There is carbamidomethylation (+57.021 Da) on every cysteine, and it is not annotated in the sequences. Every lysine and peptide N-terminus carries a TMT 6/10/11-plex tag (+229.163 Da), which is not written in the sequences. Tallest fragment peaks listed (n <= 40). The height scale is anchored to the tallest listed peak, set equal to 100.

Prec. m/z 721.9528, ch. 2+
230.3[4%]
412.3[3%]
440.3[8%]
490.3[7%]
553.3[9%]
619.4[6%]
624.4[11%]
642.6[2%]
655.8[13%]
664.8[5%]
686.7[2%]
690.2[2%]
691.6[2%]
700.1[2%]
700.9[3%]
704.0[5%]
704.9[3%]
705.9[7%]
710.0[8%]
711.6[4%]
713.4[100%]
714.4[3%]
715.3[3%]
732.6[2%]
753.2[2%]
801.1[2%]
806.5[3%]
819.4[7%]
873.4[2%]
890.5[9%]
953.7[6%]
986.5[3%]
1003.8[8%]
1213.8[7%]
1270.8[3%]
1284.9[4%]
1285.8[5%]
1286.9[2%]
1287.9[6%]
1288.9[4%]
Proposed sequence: PILASLEKN
Match probability: 99%
Molecular formula: C60[13C]8H117N13[15N]2O18
Monoisotopic mass: 1441.8910 Da
Protein match: Purine nucleoside phosphorylase (PAPYR_1748, A0ABQ8UR69)
Protein's organism: Paratrimastix pyriformis
Neutral mass: 1441.891 Da
Ion assignments: a2 (412.3); b2 (440.3); y2 (490.3); b3 (553.3); y3 (619.4); b4 (624.4); b8++ (655.8); b5 (711.6); precursor-H2O++ (713.4); y4 (732.6); b6-H2O (806.5); y5 (819.4); y6-NH3 (873.4); y6 (890.5); b7 (953.7); y7-NH3 (986.5); y7 (1003.8)

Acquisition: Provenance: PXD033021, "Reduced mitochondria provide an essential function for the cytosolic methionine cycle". The biological source of the sample is Paratrimastix pyriformis. Sample details: material: cells; tmt channels: differential centrifugation subcellular fractions (LOPIT). Enzyme used for proteolysis: trypsin. Spectra were recorded on Orbitrap Fusion using CID fragmentation. Fragment tolerance: 0.5 m/z.